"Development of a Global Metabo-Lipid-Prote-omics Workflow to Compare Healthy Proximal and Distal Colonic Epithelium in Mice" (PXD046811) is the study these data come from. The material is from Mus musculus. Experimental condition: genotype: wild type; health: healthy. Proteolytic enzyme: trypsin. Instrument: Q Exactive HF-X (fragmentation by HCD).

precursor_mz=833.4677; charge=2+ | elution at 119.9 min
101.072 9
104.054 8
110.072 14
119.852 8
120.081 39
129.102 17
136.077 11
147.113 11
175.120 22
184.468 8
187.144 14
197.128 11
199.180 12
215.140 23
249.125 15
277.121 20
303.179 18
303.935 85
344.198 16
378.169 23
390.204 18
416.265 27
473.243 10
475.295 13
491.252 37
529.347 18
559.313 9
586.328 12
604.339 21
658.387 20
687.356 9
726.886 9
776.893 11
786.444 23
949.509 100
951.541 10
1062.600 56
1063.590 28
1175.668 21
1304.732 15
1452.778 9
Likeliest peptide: ITFELIYQELLQR, probability 0.99
PTMs: none; Mass error: +4.3 ppm; Matched intensity: 70%; Bonds covered: 11 of 12; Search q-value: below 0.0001; From protein: Inter alpha-trypsin inhibitor, heavy chain 4 (Itih4, A6X935); Location: 140-152
Annotated peaks:
Q immonium	101.072
F immonium	120.081
Y immonium	136.077
y1	175.120
a2	187.144
b2-H2O	197.128
b2	215.140
internal TF	249.125
internal FE	277.121
y2	303.179
b3-H2O	344.198
internal TFE	378.169
internal FEL	390.204
y3	416.265
b4-H2O	473.243
b4	491.252
y4	529.347
b5-H2O	586.328
b5	604.339
y5	658.387
y6	786.444
y7	949.509
y8	1062.600
y9	1175.668
y10	1304.732